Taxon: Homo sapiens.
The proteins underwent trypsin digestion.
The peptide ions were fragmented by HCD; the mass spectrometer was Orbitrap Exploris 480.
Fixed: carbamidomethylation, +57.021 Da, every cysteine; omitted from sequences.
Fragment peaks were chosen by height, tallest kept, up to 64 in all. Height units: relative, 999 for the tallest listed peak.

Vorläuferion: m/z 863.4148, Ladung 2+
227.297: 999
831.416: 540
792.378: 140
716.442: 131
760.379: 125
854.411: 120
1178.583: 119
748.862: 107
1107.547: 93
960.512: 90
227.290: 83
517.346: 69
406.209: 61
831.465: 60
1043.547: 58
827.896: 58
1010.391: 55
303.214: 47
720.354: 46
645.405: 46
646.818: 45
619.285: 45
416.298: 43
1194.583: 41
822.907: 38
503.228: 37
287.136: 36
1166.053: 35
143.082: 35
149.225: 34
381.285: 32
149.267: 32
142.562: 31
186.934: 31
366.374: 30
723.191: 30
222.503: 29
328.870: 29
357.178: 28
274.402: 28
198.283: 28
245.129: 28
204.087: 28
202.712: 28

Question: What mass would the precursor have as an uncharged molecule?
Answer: The neutral mass is 1724.815 Da, from (m/z − 1.00728) × 2.

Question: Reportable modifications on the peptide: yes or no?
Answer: Yes. Modification list: oxidation on M8.

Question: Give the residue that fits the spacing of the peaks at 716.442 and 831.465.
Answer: The spacing comes out at 115.023. That corresponds to aspartate (D), residue mass 115.027.

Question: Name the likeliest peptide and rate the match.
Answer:
1. AASGFNAM[+15.9949]EDAQTLRK: 99%

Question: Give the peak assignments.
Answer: 303.214 y2, 416.298 y3, 517.346 y4, 645.405 y5, 716.442 y6, 831.465 y7, 960.512 y8, 1107.547 y9, 1178.583 y10, 646.818 y11++, 720.354 y12++, 748.862 y13++, 792.378 y14++, 827.896 y15++, 143.082 b2, 287.136 b4, 619.285 b7, 1010.391 b10, 1043.547 y9-CH4SO, 760.379 y14-CH4SO++, 831.416 precursor-CH4SO++, 854.411 precursor-H2O++

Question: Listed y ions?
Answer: y2, y3, y4, y5, y6, y7, y8, y9, y10, y11, y12, y13, y14 and y15.

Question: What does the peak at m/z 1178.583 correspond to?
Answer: m/z 1178.583: y10, the last 10 residues (AMEDAQTLRK), charge 1+.

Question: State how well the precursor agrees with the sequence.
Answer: Since the calculated m/z is 863.4149, the error works out to -0.1 ppm.

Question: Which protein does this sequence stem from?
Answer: Annexin A4 (ANXA4, P09525), residues 10 to 25.